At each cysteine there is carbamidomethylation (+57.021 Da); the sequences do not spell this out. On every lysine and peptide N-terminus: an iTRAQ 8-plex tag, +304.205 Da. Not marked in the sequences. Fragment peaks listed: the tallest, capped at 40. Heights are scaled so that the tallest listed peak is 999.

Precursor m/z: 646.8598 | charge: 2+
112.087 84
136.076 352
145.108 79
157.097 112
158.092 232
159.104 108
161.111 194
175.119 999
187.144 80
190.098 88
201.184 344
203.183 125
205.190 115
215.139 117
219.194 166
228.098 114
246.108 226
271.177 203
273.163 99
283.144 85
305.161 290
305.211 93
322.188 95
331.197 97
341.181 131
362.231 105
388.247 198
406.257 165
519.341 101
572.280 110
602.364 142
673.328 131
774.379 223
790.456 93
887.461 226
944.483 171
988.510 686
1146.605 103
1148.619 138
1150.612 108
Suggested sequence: TITTSYFR
Confidence: 0.99
PTMs: only the fixed ones | Molecular formula: C52[13C]7H93N14[15N]O17 | Matched intensity: 46% | Bond coverage: 6 of 7 | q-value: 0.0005 | Protein's organism: Phaeodactylum tricornutum | Order taken from the database: S5-Y6
Fragment annotation: 175.119 -> y1; 322.188 -> y2; 572.280 -> y4; 673.328 -> y5; 774.379 -> y6; 887.461 -> y7; 406.257 -> b1; 519.341 -> b2; 158.092 -> y1-NH3; 305.161 -> y2-NH3; 790.456 -> b5-H2O; 187.144 -> int IT-CO; 215.139 -> int IT; 112.087 -> immonium R-NH3; 136.076 -> immonium Y; 305.211 -> intact tag

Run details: The sample under study is from Phaeodactylum tricornutum. Digestion was done with trypsin. The mass spectrometer was LTQ Orbitrap Velos.